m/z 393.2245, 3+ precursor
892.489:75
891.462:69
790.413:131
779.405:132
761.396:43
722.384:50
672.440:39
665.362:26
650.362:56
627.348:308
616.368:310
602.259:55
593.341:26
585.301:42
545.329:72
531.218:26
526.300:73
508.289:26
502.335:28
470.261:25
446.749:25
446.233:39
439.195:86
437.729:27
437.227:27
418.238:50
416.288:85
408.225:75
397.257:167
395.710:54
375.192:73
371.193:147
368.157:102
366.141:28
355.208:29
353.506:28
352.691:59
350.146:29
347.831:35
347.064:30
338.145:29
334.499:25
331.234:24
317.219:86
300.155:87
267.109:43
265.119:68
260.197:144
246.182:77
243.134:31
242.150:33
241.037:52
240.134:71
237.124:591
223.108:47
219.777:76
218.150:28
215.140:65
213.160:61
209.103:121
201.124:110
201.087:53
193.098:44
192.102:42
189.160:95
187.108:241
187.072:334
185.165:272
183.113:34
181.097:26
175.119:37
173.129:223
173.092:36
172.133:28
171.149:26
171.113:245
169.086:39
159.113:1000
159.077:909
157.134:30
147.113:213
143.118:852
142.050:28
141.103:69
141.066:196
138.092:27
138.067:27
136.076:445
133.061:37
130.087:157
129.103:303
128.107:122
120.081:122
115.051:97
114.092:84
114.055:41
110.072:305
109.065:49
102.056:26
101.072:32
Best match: SVVLEK(gg)NFK
Match confidence: high
PTMs: a diglycine remnant of ubiquitin on K6
Formula: C53H88N14O16
Matched intensity: 21%
Backbone bonds with an ion: 6 of 8
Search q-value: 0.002
Protein: TBC1 domain family member 4 (TBC1D4, O60343)
Residues: 375-383
Species: Homo sapiens
Explained peaks:
mz,ion
147.113,y1+
408.225,y3+
650.362,y4+
779.405,y5+
892.489,y6+
446.749,y6++
187.108,b2+
129.103,y1-H2O+
130.087,y1-NH3+
761.396,y5-H2O+
159.113,a2+
102.056,imm(E)
120.081,imm(F)

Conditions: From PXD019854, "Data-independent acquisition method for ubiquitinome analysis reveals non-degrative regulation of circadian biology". Origin (species): Homo sapiens. The sample: strain: U2OS; material: cells; treatment: MG132 (proteasome inhibitor); dose: 10 µM; time: 4 h; medium: DMEM with 10% fetal bovine serum; extract: diGly (K-ε-GG) antibody enrichment; fraction: pool P2. Digestion: trypsin. The instrument was Q Exactive, and the fragmentation method was HCD.